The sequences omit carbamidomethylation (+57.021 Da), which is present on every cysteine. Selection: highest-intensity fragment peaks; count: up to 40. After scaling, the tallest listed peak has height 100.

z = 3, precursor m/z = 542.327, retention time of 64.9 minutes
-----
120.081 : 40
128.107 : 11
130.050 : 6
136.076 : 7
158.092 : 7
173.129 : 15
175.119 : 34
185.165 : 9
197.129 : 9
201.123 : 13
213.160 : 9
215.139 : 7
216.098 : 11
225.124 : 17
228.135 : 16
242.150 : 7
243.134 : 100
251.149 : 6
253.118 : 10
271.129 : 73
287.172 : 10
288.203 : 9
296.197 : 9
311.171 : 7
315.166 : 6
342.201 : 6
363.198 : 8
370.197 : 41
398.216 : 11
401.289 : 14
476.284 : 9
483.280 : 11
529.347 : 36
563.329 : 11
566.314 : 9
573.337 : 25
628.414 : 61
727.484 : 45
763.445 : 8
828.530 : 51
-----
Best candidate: [+42.0106]-DIVLTNVTVVQLLR
Probability: 0.99
Mods: acetylation on the N-terminus
Protein's organism: Homo sapiens
Neutral mass: 1623.959 Da
Stretches of unproven order: D1-I2, T5-V7
What each peak is:
-----
120.081 : 40 [unassigned]
128.107 : 11 [unassigned]
130.050 : 6 [a1]
136.076 : 7 [unassigned]
158.092 : 7 [y1-NH3]
173.129 : 15 [internal-VT-CO]
175.119 : 34 [y1]
185.165 : 9 [internal-IV-CO]
197.129 : 9 [internal-LT-H2O]
201.123 : 13 [internal-VT]
213.160 : 9 [internal-IV]
215.139 : 7 [internal-LT]
216.098 : 11 [internal-TN]
225.124 : 17 [unassigned]
228.135 : 16 [internal-VQ]
242.150 : 7 [internal-QL]
243.134 : 100 [a2]
251.149 : 6 [unassigned]
253.118 : 10 [b2-H2O]
271.129 : 73 [b2]
287.172 : 10 [unassigned]
288.203 : 9 [y2]
296.197 : 9 [unassigned]
311.171 : 7 [unassigned]
315.166 : 6 [internal-TNV]
342.201 : 6 [a3]
363.198 : 8 [unassigned]
370.197 : 41 [b3]
398.216 : 11 [unassigned]
401.289 : 14 [y3]
476.284 : 9 [unassigned]
483.280 : 11 [b4]
529.347 : 36 [y4]
563.329 : 11 [y10-NH3²⁺]
566.314 : 9 [b5-H2O]
573.337 : 25 [unassigned]
628.414 : 61 [y5]
727.484 : 45 [y6]
763.445 : 8 [unassigned]
828.530 : 51 [y7]
-----

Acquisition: The sample material stems from Homo sapiens. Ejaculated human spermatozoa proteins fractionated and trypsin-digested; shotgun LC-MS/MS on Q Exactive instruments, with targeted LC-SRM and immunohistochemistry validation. Sample details: material: ejaculated spermatozoa. Protein cleavage by trypsin. The peptide ions were fragmented by HCD.